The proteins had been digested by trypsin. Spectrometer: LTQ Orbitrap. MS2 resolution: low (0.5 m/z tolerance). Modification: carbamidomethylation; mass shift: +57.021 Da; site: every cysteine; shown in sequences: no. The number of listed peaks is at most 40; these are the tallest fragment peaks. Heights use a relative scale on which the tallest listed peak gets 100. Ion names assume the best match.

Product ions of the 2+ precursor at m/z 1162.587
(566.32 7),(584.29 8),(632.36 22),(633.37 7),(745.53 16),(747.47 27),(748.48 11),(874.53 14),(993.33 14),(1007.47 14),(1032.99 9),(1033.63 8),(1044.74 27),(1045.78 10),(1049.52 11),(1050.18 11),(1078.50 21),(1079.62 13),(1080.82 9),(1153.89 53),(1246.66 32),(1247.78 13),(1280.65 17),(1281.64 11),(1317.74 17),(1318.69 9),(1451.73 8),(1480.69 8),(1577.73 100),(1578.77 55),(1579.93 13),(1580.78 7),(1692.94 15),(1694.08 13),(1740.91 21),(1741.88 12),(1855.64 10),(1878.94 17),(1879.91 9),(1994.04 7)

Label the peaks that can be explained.
632.36 [y5]; 745.53 [y6 +I]; 874.53 [y7 +E]; 1044.74 [y9 +GL]; 1246.66 [y11 +SD]; 1317.74 [y12 +A]; 1480.69 [y13 +Y]; 1577.73 [y14 +P]; 1740.91 [y15 +Y]; 993.33 [y17(2+) +ED]; 1049.52 [y18(2+) +I]; 584.29 [b5]; 747.47 [b6 +Y]; 1007.47 [b8 +PY]; 1078.50 [b9 +A]; 1280.65 [b11 +SD]; 1692.94 [b15]; 1878.94 [b16 +W]; 1994.04 [b17 +D]; 566.32 [b5-H2O]; 1153.89 [prec-H2O(2+)]; 633.37 [y5 iso1]; 748.48 [b6 iso1]; 1045.78 [y9 iso1]; 1079.62 [b9 iso1]; 1247.78 [y11 iso1]; 1281.64 [b11 iso1]; 1318.69 [y12 iso1]; 1578.77 [y14 iso1]; 1694.08 [b15 iso1]; 1741.88 [y15 iso1]; 1879.91 [b16 iso1]

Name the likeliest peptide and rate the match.
  LLIEDYPYASDGLEIWDAIK, 99%

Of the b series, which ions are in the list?
b5, b6, b8, b9, b11, b15, b16 and b17.

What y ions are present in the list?
y5, y6, y7, y9, y11, y12, y13, y14, y15, y17 and y18.

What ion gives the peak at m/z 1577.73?
That peak, m/z 1577.73, is y14: the last 14 residues (PYASDGLEIWDAIK), charge 1+.

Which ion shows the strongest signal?
m/z 1577.73 corresponds to y14, i.e. the last 14 residues (PYASDGLEIWDAIK), charge 1+.